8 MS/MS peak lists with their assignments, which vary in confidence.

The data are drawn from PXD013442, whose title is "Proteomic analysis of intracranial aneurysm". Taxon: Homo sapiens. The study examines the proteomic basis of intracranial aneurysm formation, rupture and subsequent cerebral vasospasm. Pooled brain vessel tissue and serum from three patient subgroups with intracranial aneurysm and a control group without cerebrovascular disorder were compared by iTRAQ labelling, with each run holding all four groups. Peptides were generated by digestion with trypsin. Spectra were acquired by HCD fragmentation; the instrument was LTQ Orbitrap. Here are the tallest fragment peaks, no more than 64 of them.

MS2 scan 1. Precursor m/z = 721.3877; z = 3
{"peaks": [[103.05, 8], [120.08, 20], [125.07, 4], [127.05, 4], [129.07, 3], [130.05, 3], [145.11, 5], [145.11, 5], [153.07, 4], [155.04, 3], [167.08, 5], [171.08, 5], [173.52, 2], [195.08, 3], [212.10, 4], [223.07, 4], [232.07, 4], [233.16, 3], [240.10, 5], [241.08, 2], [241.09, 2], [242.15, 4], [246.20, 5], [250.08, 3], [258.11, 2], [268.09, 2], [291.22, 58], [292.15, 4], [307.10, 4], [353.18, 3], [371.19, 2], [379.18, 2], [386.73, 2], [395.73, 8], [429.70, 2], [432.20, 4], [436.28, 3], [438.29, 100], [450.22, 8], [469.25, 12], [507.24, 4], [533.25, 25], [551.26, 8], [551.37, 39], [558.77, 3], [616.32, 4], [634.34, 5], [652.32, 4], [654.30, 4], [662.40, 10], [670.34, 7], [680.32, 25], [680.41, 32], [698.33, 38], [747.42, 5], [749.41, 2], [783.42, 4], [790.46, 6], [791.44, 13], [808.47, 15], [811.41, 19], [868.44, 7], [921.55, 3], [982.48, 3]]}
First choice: [+144.1021]-M[+15.9949]SATFIGNSTAIQELFK[+144.1021] - fair; alternatively [+144.1021]-MSSTFIGNSTAIQELFK[+144.1021] - speculative
Another sequence also explains some of the peaks.
Observed mass: 2161.141 Da
Assignments for the leading candidate: {"y1": 291.22, "y2": 438.29, "y3": 551.37, "y4": 680.41, "y5": 808.47, "y6": 921.55, "b1": 292.15, "b2": 379.18, "b3": 450.22, "b4": 551.26, "b5": 698.33, "b6": 811.41, "b7": 868.44, "b8": 982.48, "y4-18": 662.40, "y5-18": 790.46, "y5-17": 791.44, "y5-18(2+)": 395.73, "b3-18": 432.20, "b4-18": 533.25, "b5-64": 634.34, "b5-18": 680.32, "b6-64": 747.42, "a5": 670.34, "a6": 783.42, "internal QE-18": 240.10, "internal IQ": 242.15, "internal QE": 258.11, "internal IQE-18": 353.18, "internal IQE": 371.19, "imm. F": 120.08}

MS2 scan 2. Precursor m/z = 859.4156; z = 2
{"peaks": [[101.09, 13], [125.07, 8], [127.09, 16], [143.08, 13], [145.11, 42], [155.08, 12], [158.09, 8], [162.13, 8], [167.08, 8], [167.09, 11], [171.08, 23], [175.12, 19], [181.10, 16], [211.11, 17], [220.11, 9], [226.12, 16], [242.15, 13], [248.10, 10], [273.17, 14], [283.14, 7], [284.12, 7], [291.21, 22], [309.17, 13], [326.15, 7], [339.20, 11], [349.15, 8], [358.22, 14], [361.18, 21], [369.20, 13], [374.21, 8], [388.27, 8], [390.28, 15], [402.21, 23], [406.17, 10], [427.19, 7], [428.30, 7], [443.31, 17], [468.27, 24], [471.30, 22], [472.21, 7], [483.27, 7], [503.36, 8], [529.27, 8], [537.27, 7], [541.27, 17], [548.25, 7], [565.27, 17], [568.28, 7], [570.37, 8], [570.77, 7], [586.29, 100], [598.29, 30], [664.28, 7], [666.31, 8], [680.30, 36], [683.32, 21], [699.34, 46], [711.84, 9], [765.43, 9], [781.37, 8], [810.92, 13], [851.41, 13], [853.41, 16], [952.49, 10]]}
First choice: [+144.1021]-QEYDESGPSIVH[+57.0215]R - good
Chemical formula: C70[13C]3H112N21[15N]O26
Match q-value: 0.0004
Observed mass: 1716.817 Da
Order taken from the database: E5-G7, P8-I10
Assignments: {"y1": 175.12, "y2": 369.20, "y3": 468.27, "y6": 765.43, "b1": 273.17, "b2": 402.21, "b3": 565.27, "b4": 680.30, "y1-17": 158.09, "b3-17": 548.25, "a2": 374.21, "a3": 537.27, "cleaved tag": 145.11}

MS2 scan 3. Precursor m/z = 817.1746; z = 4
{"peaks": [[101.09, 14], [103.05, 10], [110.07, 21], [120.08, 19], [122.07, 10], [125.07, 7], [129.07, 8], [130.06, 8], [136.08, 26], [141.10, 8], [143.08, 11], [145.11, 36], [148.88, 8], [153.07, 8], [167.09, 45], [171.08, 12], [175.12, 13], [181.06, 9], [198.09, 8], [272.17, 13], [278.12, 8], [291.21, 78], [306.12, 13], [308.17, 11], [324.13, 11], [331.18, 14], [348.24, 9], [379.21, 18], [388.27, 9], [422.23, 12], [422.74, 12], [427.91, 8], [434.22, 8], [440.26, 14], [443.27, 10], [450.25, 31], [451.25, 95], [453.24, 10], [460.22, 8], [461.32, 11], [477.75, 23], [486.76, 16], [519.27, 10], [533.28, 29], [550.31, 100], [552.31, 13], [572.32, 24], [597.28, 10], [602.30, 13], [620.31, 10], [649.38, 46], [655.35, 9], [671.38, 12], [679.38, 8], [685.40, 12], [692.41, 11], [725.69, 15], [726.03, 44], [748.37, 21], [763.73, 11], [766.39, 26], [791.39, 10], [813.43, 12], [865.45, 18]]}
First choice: [+144.1021]-YAATSQVLLPSK[+144.1021]DVMQGTDEH[+57.0215]VVC[+57.0215]K[+144.1021] - fair
Observed mass: 3264.669 Da
Assignments: {"y1": 291.21, "y2": 451.25, "y3": 550.31, "y4": 649.38, "y5(2+)": 422.23, "y6(2+)": 486.76, "y16(3+)": 725.69, "b1": 308.17, "b2": 379.21, "b3": 450.25, "b6": 766.39, "b7": 865.45, "y2-17": 434.22, "y6-18(2+)": 477.75, "b4-18": 533.28, "b5-18": 620.31, "b6-18": 748.37, "internal AA": 143.08, "internal EH[+57.0215]-18": 306.12, "internal EH[+57.0215]": 324.13, "internal PSK[+144.1021]D": 572.32, "internal PSK[+144.1021]DV": 671.38, "imm. H": 110.07, "imm. Y": 136.08, "cleaved tag": 145.11, "y5(2+)+i": 422.74}

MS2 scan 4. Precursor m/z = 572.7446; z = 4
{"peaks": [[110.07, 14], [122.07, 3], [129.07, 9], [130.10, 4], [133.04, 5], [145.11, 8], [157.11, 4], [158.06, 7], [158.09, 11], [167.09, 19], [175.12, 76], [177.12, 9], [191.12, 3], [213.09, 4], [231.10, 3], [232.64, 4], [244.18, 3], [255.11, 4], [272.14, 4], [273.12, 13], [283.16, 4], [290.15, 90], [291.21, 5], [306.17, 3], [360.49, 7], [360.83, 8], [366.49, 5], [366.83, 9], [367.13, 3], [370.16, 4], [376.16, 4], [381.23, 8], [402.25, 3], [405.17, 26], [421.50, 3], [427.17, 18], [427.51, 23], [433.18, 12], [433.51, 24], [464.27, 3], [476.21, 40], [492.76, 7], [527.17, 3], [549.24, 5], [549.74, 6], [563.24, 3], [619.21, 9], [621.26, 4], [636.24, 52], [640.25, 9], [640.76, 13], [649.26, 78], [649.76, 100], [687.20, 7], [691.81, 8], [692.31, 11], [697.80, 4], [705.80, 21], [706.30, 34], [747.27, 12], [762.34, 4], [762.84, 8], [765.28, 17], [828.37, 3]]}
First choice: [+144.1021]-VHTEC[+57.0215]C[+57.0215]H[+57.0215]GDLLEC[+57.0215]ADDR - tentative; alternatively [+144.1021]-VHTE[+57.0215]C[+57.0215]C[+57.0215]HGDLLEC[+57.0215]ADDR - speculative; alternatively [+144.1021]-VHTEC[+57.0215]C[+57.0215]HGD[+57.0215]LLEC[+57.0215]ADDR - speculative
The site of the modification is ambiguous.
Observed mass: 2286.949 Da
Assignments for the leading candidate: {"y1": 175.12, "y2": 290.15, "y3": 405.17, "y4": 476.21, "y5": 636.24, "y6": 765.28, "b1": 244.18, "b2": 381.23, "b2(2+)": 191.12, "b4(2+)": 306.17, "b7(2+)": 563.24, "b9(2+)": 649.26, "b9(3+)": 433.18, "b10(2+)": 705.80, "b11(2+)": 762.34, "y1-18": 157.11, "y1-17": 158.09, "y2-18": 272.14, "y2-17": 273.12, "y5-17": 619.21, "y6-18": 747.27, "b3-18": 464.27, "b3-18(2+)": 232.64, "b9-18(2+)": 640.25, "internal TE-18": 213.09, "internal TE": 231.10, "internal H[+57.0215]GD": 367.13, "internal C[+57.0215]H[+57.0215]GD": 527.17, "imm. H": 110.07, "imm. C(cam)": 133.04, "cleaved tag": 145.11, "b9-18(2+)+i": 640.76, "b9(2+)+i": 649.76, "b10(2+)+i": 706.30}

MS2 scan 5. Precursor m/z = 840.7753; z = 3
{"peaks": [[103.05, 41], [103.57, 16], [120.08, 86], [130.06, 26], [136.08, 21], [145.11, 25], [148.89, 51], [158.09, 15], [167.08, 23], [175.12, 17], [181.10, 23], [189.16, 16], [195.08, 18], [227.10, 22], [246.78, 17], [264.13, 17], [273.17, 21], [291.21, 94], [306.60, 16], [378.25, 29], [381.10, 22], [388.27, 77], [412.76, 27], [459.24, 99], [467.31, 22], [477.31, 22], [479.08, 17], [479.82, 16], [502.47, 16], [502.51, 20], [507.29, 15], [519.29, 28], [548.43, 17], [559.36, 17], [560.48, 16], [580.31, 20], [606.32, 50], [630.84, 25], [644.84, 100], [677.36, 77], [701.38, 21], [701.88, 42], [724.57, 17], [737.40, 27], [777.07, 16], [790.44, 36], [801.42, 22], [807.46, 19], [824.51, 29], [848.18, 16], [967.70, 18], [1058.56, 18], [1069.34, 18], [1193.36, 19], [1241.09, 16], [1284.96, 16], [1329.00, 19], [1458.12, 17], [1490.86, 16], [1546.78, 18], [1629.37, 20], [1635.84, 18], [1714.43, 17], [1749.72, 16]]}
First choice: [+144.1021]-QADLE[+57.0215]K[+144.1021]EELAEELASSLSGR - speculative; alternatively [+144.1021]-QADLEK[+144.1021]E[+57.0215]ELAEELASSLSGR - speculative
The site of the modification is ambiguous.
Observed mass: 2519.304 Da
Assignments for the leading candidate: {"y1": 175.12, "y5": 519.29, "y6": 606.32, "y7": 677.36, "y8": 790.44, "b1": 273.17, "b3": 459.24, "b7(2+)": 580.31, "b8(2+)": 644.84, "b9(2+)": 701.38, "b11(2+)": 801.42, "y1-17": 158.09}

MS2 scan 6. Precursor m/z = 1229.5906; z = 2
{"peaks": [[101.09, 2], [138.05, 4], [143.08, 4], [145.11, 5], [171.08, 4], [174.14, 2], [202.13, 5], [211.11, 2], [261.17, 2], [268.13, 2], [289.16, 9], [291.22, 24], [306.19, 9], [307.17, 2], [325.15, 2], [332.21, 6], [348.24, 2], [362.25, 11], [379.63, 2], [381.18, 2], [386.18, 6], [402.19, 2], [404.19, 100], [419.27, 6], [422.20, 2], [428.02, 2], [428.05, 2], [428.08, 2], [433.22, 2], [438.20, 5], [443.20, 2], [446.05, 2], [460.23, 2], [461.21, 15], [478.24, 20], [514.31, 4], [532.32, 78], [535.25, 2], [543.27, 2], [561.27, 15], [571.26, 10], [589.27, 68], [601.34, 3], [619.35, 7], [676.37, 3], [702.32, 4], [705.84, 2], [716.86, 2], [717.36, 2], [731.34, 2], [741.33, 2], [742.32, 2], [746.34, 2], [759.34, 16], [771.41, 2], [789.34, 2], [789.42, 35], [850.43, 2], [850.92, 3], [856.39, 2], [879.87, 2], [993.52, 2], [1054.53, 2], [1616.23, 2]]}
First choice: [+144.1021]-GSDGQP[+15.9949]GPP[+15.9949]GPP[+15.9949]GTAGFP[+15.9949]GSP[+15.9949]GAK[+144.1021] - fair
Observed mass: 2457.167 Da
Assignments: {"y1": 291.22, "y2": 362.25, "y3": 419.27, "y4": 532.32, "y5": 619.35, "y6": 676.37, "y7": 789.42, "y9": 993.52, "y14(2+)": 716.86, "y17(2+)": 850.43, "b1": 202.13, "b2": 289.16, "b3": 404.19, "b4": 461.21, "b5": 589.27, "b6": 702.32, "b7": 759.34, "b8": 856.39, "y4-18": 514.31, "y5-18": 601.34, "y7-18": 771.41, "b3-18": 386.18, "b4-18": 443.20, "b5-18": 571.26, "b7-18": 741.33, "b7-17": 742.32, "a1": 174.14, "a2": 261.17, "a4": 433.22, "a5": 561.27, "internal P[+15.9949]G-28": 143.08, "internal P[+15.9949]G": 171.08, "internal PP[+15.9949]": 211.11, "internal P[+15.9949]GP": 268.13, "internal GPP[+15.9949]G": 325.15, "internal P[+15.9949]GPP[+15.9949]": 381.18, "internal P[+15.9949]GPP[+15.9949]G": 438.20, "internal P[+15.9949]GPP[+15.9949]GP": 535.25, "cleaved tag": 145.11, "y14(2+)+i": 717.36, "y17(2+)+i": 850.92}

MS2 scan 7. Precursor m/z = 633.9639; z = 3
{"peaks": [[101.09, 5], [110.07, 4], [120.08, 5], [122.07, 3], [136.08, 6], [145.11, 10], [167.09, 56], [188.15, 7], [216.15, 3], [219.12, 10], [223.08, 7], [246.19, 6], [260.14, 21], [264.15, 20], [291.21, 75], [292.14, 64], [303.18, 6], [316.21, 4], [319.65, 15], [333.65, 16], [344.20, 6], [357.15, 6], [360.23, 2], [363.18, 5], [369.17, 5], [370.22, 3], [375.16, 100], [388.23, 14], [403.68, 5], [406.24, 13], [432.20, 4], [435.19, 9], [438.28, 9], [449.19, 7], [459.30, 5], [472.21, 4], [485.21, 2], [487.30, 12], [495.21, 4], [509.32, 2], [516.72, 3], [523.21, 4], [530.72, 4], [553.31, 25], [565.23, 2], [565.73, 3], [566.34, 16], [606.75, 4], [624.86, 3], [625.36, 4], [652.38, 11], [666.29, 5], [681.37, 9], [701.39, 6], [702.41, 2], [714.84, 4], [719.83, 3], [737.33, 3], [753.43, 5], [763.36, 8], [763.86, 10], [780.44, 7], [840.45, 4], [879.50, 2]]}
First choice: [+144.1021]-DDPH[+57.0215]AC[+57.0215]YSTVFDK[+144.1021] - good
Chemical formula: C77[13C]6H122N20[15N]2O27S
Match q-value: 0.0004
Protein match: Albumin (ALB, P02769)
Observed mass: 1898.870 Da
Order taken from the database: none
Assignments: {"y1": 291.21, "y2": 406.24, "y3": 553.31, "y4": 652.38, "y5": 753.43, "y6": 840.45, "y10(2+)": 714.84, "y11(2+)": 763.36, "b1": 260.14, "b2": 375.16, "b3": 472.21, "b4": 666.29, "b4(2+)": 333.65, "b5": 737.33, "b5(2+)": 369.17, "b6(2+)": 449.19, "b7(2+)": 530.72, "y2-18": 388.23, "b2-18": 357.15, "b8-18(2+)": 565.23, "internal PH[+57.0215]-28": 264.15, "internal PH[+57.0215]": 292.14, "internal PH[+57.0215]A": 363.18, "internal PH[+57.0215]AC[+57.0215]": 523.21, "imm. H": 110.07, "imm. F": 120.08, "imm. Y": 136.08, "cleaved tag": 145.11, "b8-18(2+)+i": 565.73, "y11(2+)+i": 763.86}

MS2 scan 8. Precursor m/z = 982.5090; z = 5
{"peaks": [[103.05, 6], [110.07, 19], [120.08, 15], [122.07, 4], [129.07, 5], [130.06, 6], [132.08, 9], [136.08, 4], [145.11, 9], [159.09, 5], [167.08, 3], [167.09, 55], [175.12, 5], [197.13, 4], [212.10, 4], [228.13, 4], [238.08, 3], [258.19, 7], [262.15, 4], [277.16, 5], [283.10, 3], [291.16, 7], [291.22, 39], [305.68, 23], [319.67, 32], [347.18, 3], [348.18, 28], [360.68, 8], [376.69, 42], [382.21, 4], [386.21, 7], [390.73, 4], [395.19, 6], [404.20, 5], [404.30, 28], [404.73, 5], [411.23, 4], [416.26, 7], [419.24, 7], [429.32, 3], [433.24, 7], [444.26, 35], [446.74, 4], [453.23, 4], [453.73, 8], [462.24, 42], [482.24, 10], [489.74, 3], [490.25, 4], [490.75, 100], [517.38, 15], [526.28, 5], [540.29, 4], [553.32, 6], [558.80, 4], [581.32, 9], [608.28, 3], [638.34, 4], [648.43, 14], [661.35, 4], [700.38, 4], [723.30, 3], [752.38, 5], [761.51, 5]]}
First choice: [+144.1021]-LGEHNIDVLEGNEQFINAAK[+144.1021]IITHPNFN[+0.9840]GNTLDNDIMLIK[+144.1021] - tentative; alternatively [+144.1021]-LGEHNIDVLEGNEQFINAAK[+144.1021]IITHPNFNGN[+0.9840]TLDNDIMLIK[+144.1021] - speculative; alternatively [+144.1021]-LGEHNIDVLEGNEQFINAAK[+144.1021]IITHPN[+0.9840]FNGNTLDNDIMLIK[+144.1021] - speculative; alternatively [+144.1021]-LGEHNIDVLEGN[+0.9840]EQFINAAK[+144.1021]IITHPNFNGNTLDNDIMLIK[+144.1021] - speculative
Observed mass: 4907.509 Da
Assignments for the leading candidate: {"y1": 291.22, "y2": 404.30, "y3": 517.38, "y4": 648.43, "y5": 761.51, "b1": 258.19, "b3": 444.26, "b4": 581.32, "b4(2+)": 291.16, "b5(2+)": 348.18, "b6(2+)": 404.73, "b7(2+)": 462.24, "b11(2+)": 661.35, "b7-18(2+)": 453.23, "b7-17(2+)": 453.73, "a3": 416.26, "a4": 553.32, "imm. H": 110.07, "imm. F": 120.08, "cleaved tag": 145.11}